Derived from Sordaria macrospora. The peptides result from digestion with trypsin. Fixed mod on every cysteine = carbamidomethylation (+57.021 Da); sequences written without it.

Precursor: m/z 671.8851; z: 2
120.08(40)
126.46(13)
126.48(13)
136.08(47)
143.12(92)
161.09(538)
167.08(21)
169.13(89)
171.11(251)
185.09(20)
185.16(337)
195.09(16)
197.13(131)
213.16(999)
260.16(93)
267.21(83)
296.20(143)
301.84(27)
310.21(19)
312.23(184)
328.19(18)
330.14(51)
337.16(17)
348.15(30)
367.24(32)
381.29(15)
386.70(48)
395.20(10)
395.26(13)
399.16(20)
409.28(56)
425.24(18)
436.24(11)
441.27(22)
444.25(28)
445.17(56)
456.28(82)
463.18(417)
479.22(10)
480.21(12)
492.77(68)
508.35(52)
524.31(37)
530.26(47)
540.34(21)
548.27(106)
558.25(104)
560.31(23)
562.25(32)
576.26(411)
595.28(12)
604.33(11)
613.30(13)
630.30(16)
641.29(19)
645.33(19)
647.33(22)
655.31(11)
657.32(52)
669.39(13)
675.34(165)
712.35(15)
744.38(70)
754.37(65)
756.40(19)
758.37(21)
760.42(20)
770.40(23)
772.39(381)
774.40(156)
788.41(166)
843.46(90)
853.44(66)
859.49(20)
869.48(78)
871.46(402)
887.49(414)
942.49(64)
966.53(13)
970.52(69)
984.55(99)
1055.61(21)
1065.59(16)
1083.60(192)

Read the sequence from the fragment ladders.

Charge 2+ and m/z 671.8851 put the neutral mass of the precursor at 1341.756 Da.

y ladder, starting at 19.018 for water plus a proton, read from the C-terminus:
y2 161.09: +142.07 = tentatively A + A
y3 260.16: +99.07 = V
y5 456.28: +196.12 = possibly P + V
Final y -> MH+: 886.48 = a gap that this step does not resolve

The b-ion series, read from the N-terminus, with a start of 1.007 (one proton):
b2 213.16: +212.15 = possibly L/I + V
b3 312.23: +99.07 = V
b4 409.28: +97.05 = P
b? 774.40: +365.12 = a gap that this step does not resolve
b? 887.49: +113.09 = L/I
b? 984.55: +97.06 = P
b? 1083.60: +99.05 = V
(MH+ - H2O) less the final b ion: 241.15 = possibly L/I + Q

So far the sequence reads [212.15 Da]VP[365.12 Da]LPVV[142.07 Da], with masses in place of the unread parts. L is written for L/I.

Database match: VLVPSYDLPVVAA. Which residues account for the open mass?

212.15 = VL (calculated 212.152)
365.12 = SYD (calculated 365.122)
142.07 = AA (calculated 142.074)
Its calculated mass is 1341.754 Da, and the precursor gives 1341.756.

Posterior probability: 99%
Explained peaks: 161.09 y2, 260.16 y3, 456.28 y5, 213.16 b2, 312.23 b3, 409.28 b4, 774.40 b7, 887.49 b8, 984.55 b9, 1083.60 b10, 756.40 b7-H2O, 869.48 b8-H2O, 966.53 b9-H2O, 1065.59 b10-H2O, 185.16 a2, 381.29 a4, 859.49 a8, 1055.61 a10, 143.12 int. VA-CO, 167.08 int. PS-H2O, 169.13 int. VP-CO, 171.11 int. VA, 185.09 int. PS, 197.13 int. VP, 296.20 int. PVV, 310.21 int. LVP, 330.14 int. PSY-H2O, 348.15 int. PSY, 367.24 int. PVVA, 425.24 int. DLPV, 463.18 int. PSYD, 576.26 int. PSYDL, 136.08 Imm-Y